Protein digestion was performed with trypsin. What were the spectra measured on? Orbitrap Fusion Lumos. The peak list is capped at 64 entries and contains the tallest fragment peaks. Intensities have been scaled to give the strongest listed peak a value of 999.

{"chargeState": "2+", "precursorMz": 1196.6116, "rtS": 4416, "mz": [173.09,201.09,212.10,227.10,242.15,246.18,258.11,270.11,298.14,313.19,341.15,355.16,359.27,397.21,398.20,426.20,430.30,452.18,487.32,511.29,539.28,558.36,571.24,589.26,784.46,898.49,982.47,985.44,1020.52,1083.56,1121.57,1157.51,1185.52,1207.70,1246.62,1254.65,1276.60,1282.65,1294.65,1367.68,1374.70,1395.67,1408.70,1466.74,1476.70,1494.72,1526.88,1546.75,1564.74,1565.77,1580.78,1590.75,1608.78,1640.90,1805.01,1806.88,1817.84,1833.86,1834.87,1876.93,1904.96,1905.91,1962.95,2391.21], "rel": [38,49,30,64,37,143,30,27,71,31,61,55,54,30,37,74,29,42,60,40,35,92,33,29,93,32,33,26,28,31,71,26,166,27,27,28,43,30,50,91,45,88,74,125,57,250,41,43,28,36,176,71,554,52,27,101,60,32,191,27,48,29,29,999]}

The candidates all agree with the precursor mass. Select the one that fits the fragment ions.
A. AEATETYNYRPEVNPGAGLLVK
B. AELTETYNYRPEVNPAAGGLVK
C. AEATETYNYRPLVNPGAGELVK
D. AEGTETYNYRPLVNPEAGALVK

AEGTETYNYRPLVNPEAGALVK, candidate D. b and y ions matched in the spectrum: 3 for A, 3 for B, 3 for C and 20 for D.

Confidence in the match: confident
Identified fragments: a2 = 173.09, b2 = 201.09, internal NP = 212.10, internal PE = 227.10, internal GAL = 242.15, y2 = 246.18, b3 = 258.11, internal PEA = 298.14, internal AGAL = 313.19, b4-H2O = 341.15, internal PEAG = 355.16, y3 = 359.27, internal PEAGA = 426.20, y4 = 430.30, y5 = 487.32, internal PEAGAL = 539.28, y6 = 558.36, b6-H2O = 571.24, b6 = 589.26, y8 = 784.46, y9 = 898.49, b10 = 1185.52, y12 = 1207.70, b12 = 1395.67, b13-H2O = 1476.70, b13 = 1494.72, y14 = 1526.88, a14 = 1580.78, b14-H2O = 1590.75, b14 = 1608.78, y15 = 1640.90, a16 = 1806.88, b16-NH3 = 1817.84, b16 = 1834.87, b17 = 1905.91, b18 = 1962.95